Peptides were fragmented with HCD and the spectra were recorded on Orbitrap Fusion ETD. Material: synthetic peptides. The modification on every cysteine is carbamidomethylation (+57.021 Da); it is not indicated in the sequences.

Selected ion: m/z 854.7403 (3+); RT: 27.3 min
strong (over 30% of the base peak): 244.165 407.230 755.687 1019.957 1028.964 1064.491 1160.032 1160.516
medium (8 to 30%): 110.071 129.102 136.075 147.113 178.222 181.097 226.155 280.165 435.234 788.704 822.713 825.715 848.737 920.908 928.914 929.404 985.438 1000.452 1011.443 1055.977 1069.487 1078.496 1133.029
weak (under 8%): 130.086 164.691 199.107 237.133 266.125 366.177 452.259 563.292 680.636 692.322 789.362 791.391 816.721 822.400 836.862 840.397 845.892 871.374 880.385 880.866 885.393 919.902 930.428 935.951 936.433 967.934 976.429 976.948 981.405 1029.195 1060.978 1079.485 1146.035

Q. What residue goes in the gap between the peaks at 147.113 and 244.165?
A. The residue mass of proline (P) is 97.053, which matches the gap of 97.052.

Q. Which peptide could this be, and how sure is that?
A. PTVHQECEQGFDRNASLSVYPK, 0.99

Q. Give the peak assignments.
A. y1 = 147.11, y2 = 244.17, y3 = 407.23, y14++ = 791.39, y16++ = 935.95, y17++ = 1000.45, y18++ = 1064.49, y19++ = 1133.03, y19+++ = 755.69, y20+++ = 788.70, b2 = 199.11, b4 = 435.23, b5 = 563.29, b6 = 692.32, b8 = 981.41, b15++ = 885.39, b16++ = 928.91, b17++ = 985.44, b18++ = 1028.96, b19++ = 1078.50, b20++ = 1160.03, y1-H2O = 129.10, y1-NH3 = 130.09, y2-H2O = 226.16, y18-NH3++ = 1055.98, b2-H2O = 181.10, b3-H2O = 280.17, b16-H2O++ = 919.90, b17-H2O++ = 976.43, b17-NH3++ = 976.95, b18-H2O++ = 1019.96, b19-H2O++ = 1069.49, prec-H2O+++ = 848.74, int. VH = 237.13, int. HQ = 266.13, imm. H = 110.07, imm. Y = 136.08, b16++ iso1 = 929.40, b20++ iso1 = 1160.52